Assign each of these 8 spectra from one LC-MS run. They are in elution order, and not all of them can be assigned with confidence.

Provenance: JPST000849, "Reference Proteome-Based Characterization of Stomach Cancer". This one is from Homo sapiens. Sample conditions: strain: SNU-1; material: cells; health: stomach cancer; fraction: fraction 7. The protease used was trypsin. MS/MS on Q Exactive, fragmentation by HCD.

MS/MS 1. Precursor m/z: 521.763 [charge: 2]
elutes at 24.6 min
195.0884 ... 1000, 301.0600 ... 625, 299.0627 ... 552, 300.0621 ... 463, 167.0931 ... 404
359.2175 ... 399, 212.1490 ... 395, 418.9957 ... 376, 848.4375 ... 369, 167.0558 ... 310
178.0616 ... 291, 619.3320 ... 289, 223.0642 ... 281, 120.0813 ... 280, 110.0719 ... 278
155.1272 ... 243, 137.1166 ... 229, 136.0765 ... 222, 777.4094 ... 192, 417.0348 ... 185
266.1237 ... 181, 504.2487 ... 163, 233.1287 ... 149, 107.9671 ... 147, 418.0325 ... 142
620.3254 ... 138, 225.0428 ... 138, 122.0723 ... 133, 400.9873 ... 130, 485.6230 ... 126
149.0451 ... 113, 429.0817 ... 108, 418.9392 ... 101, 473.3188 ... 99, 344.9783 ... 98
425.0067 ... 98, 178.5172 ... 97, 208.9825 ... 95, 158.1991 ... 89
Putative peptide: GHASAPYFGK[Label:13C(6)15N(2)] (firm, 99%)
Matched intensity: 46% | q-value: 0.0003
Annotated peaks: 110.07 imm H, 120.08 imm F, 136.08 imm Y, 137.12 y(1)-H2O, 155.13 y(1), 167.09 a(2), 195.09 b(2), 212.15 y(2), 266.12 b(3), 359.22 y(3), 619.33 y(5), 777.41 y(7), 848.44 y(8)

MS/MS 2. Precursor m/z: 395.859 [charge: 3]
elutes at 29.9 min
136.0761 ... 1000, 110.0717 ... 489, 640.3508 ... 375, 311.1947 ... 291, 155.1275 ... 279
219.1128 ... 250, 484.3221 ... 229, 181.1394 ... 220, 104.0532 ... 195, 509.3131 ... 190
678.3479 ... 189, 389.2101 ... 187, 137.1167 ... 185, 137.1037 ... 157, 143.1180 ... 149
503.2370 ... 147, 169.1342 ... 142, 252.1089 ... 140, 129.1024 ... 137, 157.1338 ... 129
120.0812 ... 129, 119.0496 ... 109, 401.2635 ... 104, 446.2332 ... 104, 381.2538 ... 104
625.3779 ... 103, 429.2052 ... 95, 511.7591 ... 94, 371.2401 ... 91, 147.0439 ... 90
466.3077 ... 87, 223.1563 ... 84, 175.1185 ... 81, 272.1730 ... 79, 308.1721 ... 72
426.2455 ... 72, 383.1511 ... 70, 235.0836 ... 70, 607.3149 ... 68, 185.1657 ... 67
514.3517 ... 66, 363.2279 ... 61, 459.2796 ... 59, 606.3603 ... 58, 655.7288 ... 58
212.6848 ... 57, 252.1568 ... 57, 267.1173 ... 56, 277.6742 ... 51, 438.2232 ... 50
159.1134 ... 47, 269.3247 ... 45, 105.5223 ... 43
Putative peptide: YMNHMQSLR[Label:13C(6)] (firm, 99%)
Matched intensity: 45% | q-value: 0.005
Annotated peaks: 104.05 imm M, 110.07 imm H, 136.08 imm Y, 181.14 y(1), 252.11 internal NH, 267.12 a(2), 381.25 y(3), 383.15 internal MNH, 389.21 y(6)++, 446.23 y(7)++, 503.24 y(8)-NH3++, 509.31 y(4), 511.76 y(8)++, 640.35 y(5)

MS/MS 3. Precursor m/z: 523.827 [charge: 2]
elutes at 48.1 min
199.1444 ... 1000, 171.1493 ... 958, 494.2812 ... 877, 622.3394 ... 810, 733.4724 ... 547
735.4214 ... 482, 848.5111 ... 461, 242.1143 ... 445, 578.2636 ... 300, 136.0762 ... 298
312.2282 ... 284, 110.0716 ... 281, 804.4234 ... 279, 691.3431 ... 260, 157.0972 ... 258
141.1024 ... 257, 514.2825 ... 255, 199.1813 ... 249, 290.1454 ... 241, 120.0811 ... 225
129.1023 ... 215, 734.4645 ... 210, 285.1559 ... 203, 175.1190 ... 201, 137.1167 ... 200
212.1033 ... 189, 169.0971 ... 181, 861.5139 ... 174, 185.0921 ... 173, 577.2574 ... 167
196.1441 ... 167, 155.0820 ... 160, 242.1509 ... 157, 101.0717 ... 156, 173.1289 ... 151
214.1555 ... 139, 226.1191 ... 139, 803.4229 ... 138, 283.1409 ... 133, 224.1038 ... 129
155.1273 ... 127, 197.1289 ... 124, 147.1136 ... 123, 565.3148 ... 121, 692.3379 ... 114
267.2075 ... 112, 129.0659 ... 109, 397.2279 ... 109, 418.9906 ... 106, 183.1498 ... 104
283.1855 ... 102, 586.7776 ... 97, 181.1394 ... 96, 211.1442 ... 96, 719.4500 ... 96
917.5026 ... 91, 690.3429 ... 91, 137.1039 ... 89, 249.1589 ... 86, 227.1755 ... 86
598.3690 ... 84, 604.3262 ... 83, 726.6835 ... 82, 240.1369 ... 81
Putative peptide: VVLLGAPNAGK[Label:13C(6)15N(2)] (firm, 99%)
Matched intensity: 41% | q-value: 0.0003
Annotated peaks: 137.12 y(1)-H2O, 155.13 y(1), 171.15 a(2), 199.14 b(2), 226.12 internal GAP, 242.15 internal LGA, 283.14 internal APN, 283.19 y(3), 312.23 b(3), 397.23 y(4), 494.28 y(5), 565.31 y(6), 622.34 y(7), 735.42 y(8), 848.51 y(9)

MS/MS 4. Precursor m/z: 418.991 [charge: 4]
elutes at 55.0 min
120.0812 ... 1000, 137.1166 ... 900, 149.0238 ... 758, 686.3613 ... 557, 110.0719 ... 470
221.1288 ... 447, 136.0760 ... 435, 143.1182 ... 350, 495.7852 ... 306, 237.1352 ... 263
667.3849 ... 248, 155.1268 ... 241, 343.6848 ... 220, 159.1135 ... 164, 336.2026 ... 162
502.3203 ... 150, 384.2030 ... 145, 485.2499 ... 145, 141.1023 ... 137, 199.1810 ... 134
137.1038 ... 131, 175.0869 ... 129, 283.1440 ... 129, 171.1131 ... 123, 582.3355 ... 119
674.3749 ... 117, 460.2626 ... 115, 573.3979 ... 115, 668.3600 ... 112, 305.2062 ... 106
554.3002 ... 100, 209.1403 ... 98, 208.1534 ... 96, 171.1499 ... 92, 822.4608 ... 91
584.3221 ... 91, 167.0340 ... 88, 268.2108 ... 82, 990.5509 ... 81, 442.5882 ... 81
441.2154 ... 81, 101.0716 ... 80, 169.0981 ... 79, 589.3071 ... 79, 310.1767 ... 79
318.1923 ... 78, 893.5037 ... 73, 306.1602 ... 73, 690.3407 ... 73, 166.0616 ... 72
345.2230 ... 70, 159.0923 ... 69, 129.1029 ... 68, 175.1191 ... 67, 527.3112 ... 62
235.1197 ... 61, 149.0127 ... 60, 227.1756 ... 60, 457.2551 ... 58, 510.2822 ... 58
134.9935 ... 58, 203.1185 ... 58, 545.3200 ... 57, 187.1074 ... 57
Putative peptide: TFVHVVPAK[Label:13C(6)15N(2)]PEGTFK[Label:13C(6)15N(2)] (firm, 99%)
Matched intensity: 51% | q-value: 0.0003
Annotated peaks: 110.07 imm H, 120.08 imm F, 137.12 y(1)-H2O, 155.13 y(1), 221.13 a(2), 305.21 internal PAK[Label:13C(6)15N(2)], 336.20 internal VHV, 343.68 y(6)++, 384.20 internal FVH, 442.59 y(12)+++, 457.26 a(4), 460.26 y(4), 485.25 b(4), 495.79 y(9)++, 545.32 y(10)++, 584.32 b(5), 589.31 y(5), 668.36 y(6)-H2O, 686.36 y(6), 822.46 y(7), 893.50 y(8), 990.55 y(9)

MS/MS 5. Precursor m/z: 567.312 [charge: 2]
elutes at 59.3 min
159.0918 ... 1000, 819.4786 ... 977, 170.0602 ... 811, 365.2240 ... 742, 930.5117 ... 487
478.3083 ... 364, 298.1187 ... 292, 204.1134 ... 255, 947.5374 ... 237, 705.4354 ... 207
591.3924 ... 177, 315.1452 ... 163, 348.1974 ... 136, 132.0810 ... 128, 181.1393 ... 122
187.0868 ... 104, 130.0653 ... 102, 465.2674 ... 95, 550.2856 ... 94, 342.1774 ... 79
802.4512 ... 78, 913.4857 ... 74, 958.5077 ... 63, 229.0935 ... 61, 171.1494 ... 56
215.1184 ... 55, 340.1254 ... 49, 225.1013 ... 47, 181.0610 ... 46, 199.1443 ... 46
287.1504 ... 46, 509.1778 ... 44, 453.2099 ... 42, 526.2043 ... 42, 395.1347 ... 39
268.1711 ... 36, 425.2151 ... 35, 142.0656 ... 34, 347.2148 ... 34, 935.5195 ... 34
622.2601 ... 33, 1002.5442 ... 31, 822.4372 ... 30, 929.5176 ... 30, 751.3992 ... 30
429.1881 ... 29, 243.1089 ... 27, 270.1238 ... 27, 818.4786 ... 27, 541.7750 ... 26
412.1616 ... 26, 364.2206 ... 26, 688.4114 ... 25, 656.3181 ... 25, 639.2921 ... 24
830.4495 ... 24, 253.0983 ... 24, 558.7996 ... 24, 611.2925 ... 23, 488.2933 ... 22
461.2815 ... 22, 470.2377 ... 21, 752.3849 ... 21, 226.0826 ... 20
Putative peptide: WQNNLLPSR[Label:13C(6)] (firm, 99%)
Matched intensity: 69% | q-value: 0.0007
Annotated peaks: 159.09 imm W, 181.14 y(1), 229.09 internal NN, 243.11 internal QN, 268.17 y(2), 287.15 a(2), 298.12 b(2)-NH3, 315.15 b(2), 342.18 internal NNL, 347.21 y(3)-H2O, 348.20 y(3)-NH3, 365.22 y(3), 412.16 b(3)-NH3, 429.19 b(3), 461.28 y(4)-NH3, 465.27 y(8)-H2O++, 470.24 internal QNNL, 478.31 y(4), 526.20 b(4)-NH3, 558.80 precursor-NH3++, 591.39 y(5), 639.29 b(5)-NH3, 656.32 b(5), 688.41 y(6)-NH3, 705.44 y(6), 802.45 y(7)-NH3, 819.48 y(7), 930.51 y(8)-NH3, 947.54 y(8)

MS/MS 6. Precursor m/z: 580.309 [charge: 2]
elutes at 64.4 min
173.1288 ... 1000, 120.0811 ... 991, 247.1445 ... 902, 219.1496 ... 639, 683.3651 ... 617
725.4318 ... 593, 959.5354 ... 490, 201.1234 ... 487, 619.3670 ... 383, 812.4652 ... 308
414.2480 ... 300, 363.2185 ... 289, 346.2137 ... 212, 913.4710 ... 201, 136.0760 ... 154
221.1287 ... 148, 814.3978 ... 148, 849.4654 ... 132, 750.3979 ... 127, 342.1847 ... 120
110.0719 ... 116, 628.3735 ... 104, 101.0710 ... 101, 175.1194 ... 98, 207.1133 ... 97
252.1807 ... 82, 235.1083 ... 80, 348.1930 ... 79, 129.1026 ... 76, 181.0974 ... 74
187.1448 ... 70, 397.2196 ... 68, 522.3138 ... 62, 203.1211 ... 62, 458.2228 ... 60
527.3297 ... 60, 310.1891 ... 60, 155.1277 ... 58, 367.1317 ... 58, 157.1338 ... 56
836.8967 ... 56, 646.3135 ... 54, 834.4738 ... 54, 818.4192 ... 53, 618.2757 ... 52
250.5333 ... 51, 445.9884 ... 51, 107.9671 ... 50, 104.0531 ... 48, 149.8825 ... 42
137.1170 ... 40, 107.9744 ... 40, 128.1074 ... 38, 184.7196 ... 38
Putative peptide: VFVMPNGM[Oxidation]LK[Label:13C(6)15N(2)] (tentative, 50%)
Annotated peaks: 104.05 imm M, 120.08 imm F, 137.12 y(1)-H2O, 155.13 y(1), 219.15 a(2), 247.14 b(2), 310.19 y(6)-CH4SO++, 342.18 y(6)++, 346.21 b(3), 522.31 y(5)-CH4SO, 619.37 y(6)-CH4SO, 683.37 y(6), 814.40 y(7), 913.47 y(8)

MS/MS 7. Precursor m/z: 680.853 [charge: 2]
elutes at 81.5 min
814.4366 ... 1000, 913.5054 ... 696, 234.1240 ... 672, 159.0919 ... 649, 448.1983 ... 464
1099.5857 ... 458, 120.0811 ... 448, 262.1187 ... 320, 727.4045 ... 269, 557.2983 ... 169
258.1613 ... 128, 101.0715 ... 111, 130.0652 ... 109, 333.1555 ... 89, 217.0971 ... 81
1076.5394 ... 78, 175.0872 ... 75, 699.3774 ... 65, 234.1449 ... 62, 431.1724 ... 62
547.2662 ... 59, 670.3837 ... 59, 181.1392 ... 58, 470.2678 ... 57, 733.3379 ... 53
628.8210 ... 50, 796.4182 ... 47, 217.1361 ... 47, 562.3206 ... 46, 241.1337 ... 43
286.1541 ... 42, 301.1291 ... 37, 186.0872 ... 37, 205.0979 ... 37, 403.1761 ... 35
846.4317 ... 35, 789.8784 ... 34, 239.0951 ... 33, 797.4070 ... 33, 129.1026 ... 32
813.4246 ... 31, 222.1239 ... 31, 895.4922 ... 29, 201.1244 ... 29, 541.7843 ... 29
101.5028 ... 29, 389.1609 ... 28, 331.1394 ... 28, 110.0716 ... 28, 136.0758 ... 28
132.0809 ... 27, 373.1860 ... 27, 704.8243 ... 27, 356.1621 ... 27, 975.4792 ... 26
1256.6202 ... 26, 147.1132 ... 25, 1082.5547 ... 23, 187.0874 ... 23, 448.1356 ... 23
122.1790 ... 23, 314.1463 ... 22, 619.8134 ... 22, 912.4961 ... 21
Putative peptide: NFWVSGLSSTTR[Label:13C(6)] (firm, 99%)
Matched intensity: 77% | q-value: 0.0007
Annotated peaks: 120.08 imm F, 159.09 imm W, 181.14 y(1), 201.12 internal LS, 234.12 a(2), 258.16 internal WV-CO, 262.12 b(2), 286.15 internal WV, 373.19 internal WVS, 431.17 b(3)-NH3, 448.20 b(3), 470.27 y(4), 541.78 y(10)-NH3++, 547.27 b(4), 557.30 y(5), 670.38 y(6), 727.40 y(7), 797.41 y(8)-NH3, 814.44 y(8), 895.49 y(9)-H2O, 913.51 y(9), 1082.55 y(10)-NH3, 1099.59 y(10)

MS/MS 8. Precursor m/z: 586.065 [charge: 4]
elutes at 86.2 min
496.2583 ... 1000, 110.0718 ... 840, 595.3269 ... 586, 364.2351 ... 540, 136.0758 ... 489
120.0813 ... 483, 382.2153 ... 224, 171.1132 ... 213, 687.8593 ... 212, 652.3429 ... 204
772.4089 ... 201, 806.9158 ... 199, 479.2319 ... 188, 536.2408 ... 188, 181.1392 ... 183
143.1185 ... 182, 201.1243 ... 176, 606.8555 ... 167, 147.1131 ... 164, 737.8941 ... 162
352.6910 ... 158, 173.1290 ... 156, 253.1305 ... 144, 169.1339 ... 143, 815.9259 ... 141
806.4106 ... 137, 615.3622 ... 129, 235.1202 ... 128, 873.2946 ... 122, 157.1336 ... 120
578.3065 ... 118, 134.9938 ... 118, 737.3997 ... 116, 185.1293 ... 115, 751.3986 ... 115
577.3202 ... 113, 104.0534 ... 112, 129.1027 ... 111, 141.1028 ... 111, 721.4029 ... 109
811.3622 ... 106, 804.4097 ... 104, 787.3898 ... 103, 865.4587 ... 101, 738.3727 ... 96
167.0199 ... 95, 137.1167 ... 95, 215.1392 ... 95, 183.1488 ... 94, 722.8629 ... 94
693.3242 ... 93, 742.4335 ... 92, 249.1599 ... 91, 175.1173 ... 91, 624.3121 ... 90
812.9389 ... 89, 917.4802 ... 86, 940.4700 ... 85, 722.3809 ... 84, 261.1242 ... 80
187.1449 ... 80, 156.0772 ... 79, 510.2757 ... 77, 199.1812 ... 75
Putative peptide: LIHPTENITFHAVSSVVNNSR[Label:13C(6)] (good, 90%)
Matched intensity: 54% | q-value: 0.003
Annotated peaks: 110.07 imm H, 120.08 imm F, 143.12 internal AV-CO, 171.11 internal AV, 181.14 y(1), 187.14 internal IT-CO, 199.18 a(2), 215.14 internal IT, 235.12 internal HP, 364.24 b(3), 382.22 y(3), 479.23 y(4)-NH3, 496.26 y(4), 510.28 b(9)++, 577.32 y(5)-H2O, 578.31 y(5)-NH3, 595.33 y(5), 652.34 b(11)++, 687.86 b(12)++, 737.40 b(13)++, 772.41 b(14)-NH3++, 815.93 b(15)-NH3++, 865.46 b(16)-NH3++